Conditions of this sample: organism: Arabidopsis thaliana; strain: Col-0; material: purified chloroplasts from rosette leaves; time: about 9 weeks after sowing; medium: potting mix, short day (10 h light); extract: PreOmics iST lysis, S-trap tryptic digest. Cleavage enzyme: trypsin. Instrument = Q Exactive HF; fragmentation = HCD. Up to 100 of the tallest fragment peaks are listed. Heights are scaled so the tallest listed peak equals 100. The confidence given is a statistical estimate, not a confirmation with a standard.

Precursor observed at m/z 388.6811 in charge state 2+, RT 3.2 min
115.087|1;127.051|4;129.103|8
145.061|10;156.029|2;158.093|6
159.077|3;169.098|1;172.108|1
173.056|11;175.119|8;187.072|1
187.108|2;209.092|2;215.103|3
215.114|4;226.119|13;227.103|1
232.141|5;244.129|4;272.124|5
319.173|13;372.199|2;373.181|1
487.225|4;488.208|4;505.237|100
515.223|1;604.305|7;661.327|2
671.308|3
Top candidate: DGVDASGR
Conf.: secure
Monoisotopic mass: 775.3460 Da
Precursor mass error: +2.1 ppm
Measured neutral mass: 775.348 Da
Order taken from the database: D4-A5
Assigned peaks:
y5 505.237
y3 319.173
b2 173.056
a2 145.061
y1 175.119
y6 604.305
y1-NH3 158.093
b3 272.124
y2 232.141
y5-H2O 487.225
a3 244.129
y2-NH3 215.114
y5-NH3 488.208
internal VD 215.103
internal AS 159.077
internal VD-CO 187.108
y7 661.327
y4-H2O 372.199
internal DA 187.072
y4-NH3 373.181